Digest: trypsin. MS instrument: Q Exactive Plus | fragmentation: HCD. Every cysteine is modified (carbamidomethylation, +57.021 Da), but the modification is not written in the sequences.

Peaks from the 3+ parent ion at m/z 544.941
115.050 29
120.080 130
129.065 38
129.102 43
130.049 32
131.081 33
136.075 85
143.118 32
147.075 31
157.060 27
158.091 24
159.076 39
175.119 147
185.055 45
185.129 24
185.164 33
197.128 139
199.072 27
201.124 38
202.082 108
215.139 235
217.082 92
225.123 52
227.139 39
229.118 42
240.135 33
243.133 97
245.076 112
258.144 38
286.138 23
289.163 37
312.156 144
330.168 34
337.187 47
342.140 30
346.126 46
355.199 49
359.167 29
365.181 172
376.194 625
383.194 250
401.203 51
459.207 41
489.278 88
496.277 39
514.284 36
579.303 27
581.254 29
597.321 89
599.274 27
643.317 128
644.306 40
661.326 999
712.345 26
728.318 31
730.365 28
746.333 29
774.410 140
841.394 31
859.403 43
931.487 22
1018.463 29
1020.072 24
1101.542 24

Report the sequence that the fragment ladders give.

With a charge of 3+, the precursor at m/z 544.941 amounts to 1631.801 Da as a neutral molecule.

y ladder, starting at 19.018 for water plus a proton, read from the C-terminus:
y1 175.119: +156.101 = R
y2 289.163: +114.044 = N
y3 376.194: +87.031 = S
y4 489.278: +113.084 = L/I
y6 661.326: +172.048 = tentatively D + G, order unknown
y7 774.410: +113.084 = L/I
Beyond the last y ion, up to the whole peptide (MH+): 858.40 = a gap of unknown composition

b series, N-terminal residue first, counted from a proton (1.007):
b2 243.133: +242.126 = tentatively E + L/I, or K + N, order unknown
b3 330.168: +87.035 = S
b4 401.203: +71.035 = A
b5 514.284: +113.081 = L/I
b7 730.365: +216.081 = tentatively D + T, or E + S, order unknown
b8 859.403: +129.038 = E

Together the steps give <gap 242.126>SAL<gap 216.081>EL<gap 172.048>LSNR, with each open stretch written as its mass. Mass does not tell L from I, so L stands for either.

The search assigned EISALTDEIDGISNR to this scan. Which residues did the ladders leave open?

242.126: EI, 242.127 by calculation
216.081: TD, 216.075 by calculation
172.048: DG, 172.048 by calculation
Its calculated mass is 1631.800 Da, and the precursor gives 1631.801.

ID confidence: almost certain, 99%
Fragment assignments: 661.326: y6; 376.194: y3; 383.194: b4-18; 215.139: a2; 175.119: y1; 312.156: b3-18; 774.410: y7; 643.317: y6-18; 245.076: internal DE; 202.082: internal SN; 243.133: b2; 217.082: internal TD; 597.321: b6-18; 489.278: y4; 225.123: b2-18; 401.203: b4; 346.126: internal TDE; 859.403: b8; 229.118: internal ID; 459.207: internal LTDE; 644.306: y6-17; 159.076: internal SA; 496.277: b5-18; 258.144: internal GIS; 201.124: internal IS; 289.163: y2; 514.284: b5; 330.168: b3; 131.081: internal SA-28; 240.135: internal GIS-18; 841.394: b8-18; 359.167: y3-17; 730.365: b7; 199.072: internal TD-18; 712.345: b7-18; 158.091: y1-17; 185.129: internal AL; 286.138: internal IDG